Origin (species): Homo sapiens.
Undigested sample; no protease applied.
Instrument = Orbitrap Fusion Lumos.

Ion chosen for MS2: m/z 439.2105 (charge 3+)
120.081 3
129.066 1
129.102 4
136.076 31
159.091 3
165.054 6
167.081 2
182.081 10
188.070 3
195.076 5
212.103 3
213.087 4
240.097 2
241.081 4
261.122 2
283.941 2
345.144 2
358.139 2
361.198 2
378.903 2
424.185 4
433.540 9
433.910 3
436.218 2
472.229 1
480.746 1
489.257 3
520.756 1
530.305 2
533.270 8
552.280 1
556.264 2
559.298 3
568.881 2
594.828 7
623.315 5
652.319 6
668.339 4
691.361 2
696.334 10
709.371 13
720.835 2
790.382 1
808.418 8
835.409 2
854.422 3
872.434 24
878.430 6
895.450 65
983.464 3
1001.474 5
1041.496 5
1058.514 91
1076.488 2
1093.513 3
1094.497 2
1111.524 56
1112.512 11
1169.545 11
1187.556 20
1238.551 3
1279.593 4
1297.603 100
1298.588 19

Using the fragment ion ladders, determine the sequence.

The precursor ion (m/z 439.2105, charge 3+) has a neutral mass of 1314.610 Da.

The y ladder begins at 19.018 (water plus a proton) and is read from the C-terminus:
y2 361.198: +342.180 = a gap (could be R + W, in either order)
y3 489.257: +128.059 = Q
y4 652.319: +163.062 = Y
y5 808.418: +156.099 = R
y6 895.450: +87.032 = S
y7 1058.514: +163.064 = Y
y8 1187.556: +129.042 = E
Beyond the last y ion, up to the whole peptide (MH+): 128.06 = Q

The steps fix QEYSRYQ<342.180>, where a mass stands for residues that they leave open.

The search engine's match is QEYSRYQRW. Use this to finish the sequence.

The gap of 342.180 is RW, calculated 342.180.
The whole peptide comes to 1314.611 Da, against 1314.610 measured.

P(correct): 99%
Fragment matches: 136.076 [immonium Y], 159.091 [immonium W], 240.097 [b2-H2O], 241.081 [b2-NH3], 361.198 [y2], 472.229 [y3-NH3], 489.257 [y3], 520.756 [y7-H2O++], 556.264 [b8++], 652.319 [y4], 808.418 [y5], 878.430 [y6-NH3], 895.450 [y6], 1041.496 [y7-NH3], 1058.514 [y7], 1093.513 [b8-H2O], 1094.497 [b8-NH3], 1111.524 [b8], 1169.545 [y8-H2O], 1187.556 [y8]